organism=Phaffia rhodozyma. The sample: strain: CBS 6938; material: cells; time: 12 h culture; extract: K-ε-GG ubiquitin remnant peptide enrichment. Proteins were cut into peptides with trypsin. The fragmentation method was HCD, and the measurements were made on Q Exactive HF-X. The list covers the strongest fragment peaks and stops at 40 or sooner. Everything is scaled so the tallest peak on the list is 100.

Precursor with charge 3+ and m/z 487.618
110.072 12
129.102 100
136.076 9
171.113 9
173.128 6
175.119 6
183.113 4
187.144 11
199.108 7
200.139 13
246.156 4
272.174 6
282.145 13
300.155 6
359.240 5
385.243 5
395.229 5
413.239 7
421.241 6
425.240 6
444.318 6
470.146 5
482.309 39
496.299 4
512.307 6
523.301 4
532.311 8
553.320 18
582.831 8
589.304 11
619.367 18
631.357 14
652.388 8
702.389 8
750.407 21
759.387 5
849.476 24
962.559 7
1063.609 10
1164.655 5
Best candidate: AKPTTIVMHPLPR
Posterior probability: 0.99
Next best: none
PTMs: none | Calculated mass: 1459.8333 Da | Explained intensity: 55% | Cleavages seen: 10 of 12 | Protein: Ammonium-dependent carbamoyl phosphate synthetase (A0A0F7SR08) | Taxon: Phaffia rhodozyma | Observed mass: 1459.832 Da | Residues whose order the peaks leave open: A1-K2, P10-L11
Annotated peaks: imm(H) (110.07) | internal PT-CO (171.11) | y1 (175.12) | b2-NH3 (183.11) | internal PT (199.11) | b2 (200.14) | y2 (272.17) | internal PTT-H2O (282.15) | internal PTT (300.16) | internal PTTI (413.24) | y11^3 (421.24) | y7^2 (425.24) | y4 (482.31) | internal PTTIV (512.31) | y9-H2O^2 (523.30) | y9^2 (532.31) | y10^2 (582.83) | y5 (619.37) | y11^2 (631.36) | y6 (750.41) | y7 (849.48) | y8 (962.56) | y9 (1063.61) | y10 (1164.66)